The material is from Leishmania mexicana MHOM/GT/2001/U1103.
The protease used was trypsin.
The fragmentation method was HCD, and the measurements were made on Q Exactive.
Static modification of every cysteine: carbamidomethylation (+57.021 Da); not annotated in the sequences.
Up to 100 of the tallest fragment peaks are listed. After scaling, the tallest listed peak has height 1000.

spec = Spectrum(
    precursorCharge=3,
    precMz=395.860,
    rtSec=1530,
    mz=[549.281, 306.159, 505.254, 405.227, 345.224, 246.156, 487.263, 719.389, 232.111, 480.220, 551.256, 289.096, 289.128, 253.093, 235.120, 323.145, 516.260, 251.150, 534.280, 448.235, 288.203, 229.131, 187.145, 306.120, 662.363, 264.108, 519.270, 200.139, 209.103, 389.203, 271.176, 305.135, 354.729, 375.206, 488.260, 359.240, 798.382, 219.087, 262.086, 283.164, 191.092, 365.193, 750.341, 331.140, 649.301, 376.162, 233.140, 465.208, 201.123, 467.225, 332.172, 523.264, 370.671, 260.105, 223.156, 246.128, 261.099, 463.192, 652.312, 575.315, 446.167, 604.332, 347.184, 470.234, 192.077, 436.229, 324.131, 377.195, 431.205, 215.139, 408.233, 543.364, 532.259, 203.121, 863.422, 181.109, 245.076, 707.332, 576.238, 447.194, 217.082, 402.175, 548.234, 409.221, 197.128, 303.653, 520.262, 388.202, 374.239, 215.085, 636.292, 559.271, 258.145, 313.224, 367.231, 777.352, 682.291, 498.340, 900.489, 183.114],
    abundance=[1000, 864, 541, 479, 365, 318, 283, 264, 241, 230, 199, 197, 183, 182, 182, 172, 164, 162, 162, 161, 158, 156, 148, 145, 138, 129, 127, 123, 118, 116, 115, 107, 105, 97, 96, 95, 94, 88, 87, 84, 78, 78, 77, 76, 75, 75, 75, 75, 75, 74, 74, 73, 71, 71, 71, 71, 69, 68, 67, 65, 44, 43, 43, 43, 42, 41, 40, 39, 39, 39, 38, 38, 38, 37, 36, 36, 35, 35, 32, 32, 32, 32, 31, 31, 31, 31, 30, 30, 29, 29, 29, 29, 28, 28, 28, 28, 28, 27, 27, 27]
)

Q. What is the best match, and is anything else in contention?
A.
1) NAHLTDEVMR: very high

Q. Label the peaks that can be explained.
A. 306.159 y2 +MR; 405.227 y3 +V; 203.121 y3^2; 534.280 y4 +E; 649.301 y5 +D; 750.341 y6 +T; 863.422 y7 +L; 323.145 b3 +NAH; 436.229 b4 +L; 652.312 b6 +TD; 289.128 y2-17; 388.202 y3-17; 516.260 y4-18; 305.135 b3-18; 306.120 b3-17; 519.270 b5-18; 408.233 a4; 467.225 internal-HLTD
Probably mixed in: NLHDAMCVAR [z=3] - 246.156 y2; 345.224 y3; 365.193 b3; 480.220 b4; 505.254 y4; 551.256 b5; 636.292 y5; 682.291 b6; 707.332 y6